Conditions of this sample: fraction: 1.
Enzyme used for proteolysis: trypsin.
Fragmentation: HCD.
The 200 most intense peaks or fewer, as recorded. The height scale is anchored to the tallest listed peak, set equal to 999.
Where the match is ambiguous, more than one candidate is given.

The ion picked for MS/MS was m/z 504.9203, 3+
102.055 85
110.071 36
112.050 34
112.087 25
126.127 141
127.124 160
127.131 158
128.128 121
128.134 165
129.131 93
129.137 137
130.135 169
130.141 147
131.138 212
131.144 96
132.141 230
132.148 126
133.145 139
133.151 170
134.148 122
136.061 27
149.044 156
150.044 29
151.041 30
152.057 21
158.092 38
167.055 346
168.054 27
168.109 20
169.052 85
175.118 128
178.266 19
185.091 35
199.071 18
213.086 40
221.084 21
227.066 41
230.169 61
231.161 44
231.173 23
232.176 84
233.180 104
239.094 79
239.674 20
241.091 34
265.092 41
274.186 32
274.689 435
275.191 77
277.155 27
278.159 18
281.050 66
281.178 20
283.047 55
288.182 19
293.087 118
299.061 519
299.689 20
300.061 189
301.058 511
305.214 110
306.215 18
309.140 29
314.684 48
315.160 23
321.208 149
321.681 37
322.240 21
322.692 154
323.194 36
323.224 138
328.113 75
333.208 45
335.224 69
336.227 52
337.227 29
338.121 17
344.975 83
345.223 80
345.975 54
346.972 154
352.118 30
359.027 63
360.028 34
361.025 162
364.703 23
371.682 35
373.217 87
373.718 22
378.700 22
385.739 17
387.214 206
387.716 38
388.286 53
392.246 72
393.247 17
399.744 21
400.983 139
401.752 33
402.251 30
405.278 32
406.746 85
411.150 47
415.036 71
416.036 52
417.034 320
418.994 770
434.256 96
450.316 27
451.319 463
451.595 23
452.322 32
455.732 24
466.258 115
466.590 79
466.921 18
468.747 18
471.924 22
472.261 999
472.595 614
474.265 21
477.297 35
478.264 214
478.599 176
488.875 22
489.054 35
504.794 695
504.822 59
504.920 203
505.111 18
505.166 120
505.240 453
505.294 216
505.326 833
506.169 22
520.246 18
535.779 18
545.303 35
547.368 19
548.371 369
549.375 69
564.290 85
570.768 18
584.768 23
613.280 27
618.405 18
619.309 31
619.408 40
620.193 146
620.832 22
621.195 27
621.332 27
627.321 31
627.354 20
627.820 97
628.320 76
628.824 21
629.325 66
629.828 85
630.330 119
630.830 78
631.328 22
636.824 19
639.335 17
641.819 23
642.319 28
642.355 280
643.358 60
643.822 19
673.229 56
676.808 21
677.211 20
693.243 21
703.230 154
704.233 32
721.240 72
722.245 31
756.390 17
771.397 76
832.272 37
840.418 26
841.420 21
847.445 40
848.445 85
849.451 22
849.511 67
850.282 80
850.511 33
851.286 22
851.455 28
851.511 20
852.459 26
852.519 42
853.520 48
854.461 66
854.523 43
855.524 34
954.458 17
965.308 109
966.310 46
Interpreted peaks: 472.261 [precursor-H3PO4+++] | 472.595 [precursor-H3PO4+++ M+1] | 642.355 [y6] | 132.141 [reporter ion] | 131.138 [reporter ion] | 387.214 [b4-H3PO4++] | 504.920 [precursor+++] | 133.151 [reporter ion] | 130.135 [reporter ion] | 128.134 [reporter ion] | 127.124 [reporter ion] | 127.131 [reporter ion] | 322.692 [b3-H3PO4++] | 130.141 [reporter ion] | 126.127 [reporter ion] | 133.145 [reporter ion] | 129.137 [reporter ion] | 175.118 [y1] | 132.148 [reporter ion] | 134.148 [reporter ion] | 128.128 [reporter ion] | 305.214 [cleaved tag] | 131.144 [reporter ion] | 129.131 [reporter ion] | 564.290 [b8-H3PO4++] | 102.055 [E immonium] | 345.223 [y3] | 771.397 [y7] | 643.358 [y6 M+1] | 231.161 [b1++] | 387.716 [b4-H3PO4++ M+1] | 158.092 [y1-NH3] | 321.681 [y6++] | 323.194 [b3-H3PO4++ M+1] | 371.682 [b3++] | 545.303 [y5] | 613.280 [b8++] | 621.332 [b9-H3PO4++ M+1] | 840.418 [y8-H3PO4] | 112.087 [R-NH3 immonium] | 584.768 [b7++] | 620.832 [b9-H3PO4++] | 474.265 [y4] | 841.420 [y8-H3PO4 M+1] | 288.182 [b2++] | 535.779 [b7-H3PO4++] | 306.215 [cleaved tag M+1] | 520.246 [b6++] | 954.458 [y9-H3PO4]
Match: [+304.2071]-RNS[+79.9663]EPAEGLR
Probability correct: 90%
Modifications: a TMTpro tag on the N-terminus and phosphorylation on S3
Elemental formula: C53[13C]7H103N18[15N]2O23P
Monoisotopic mass: 1511.7418 Da
Share of listed intensity explained: 31%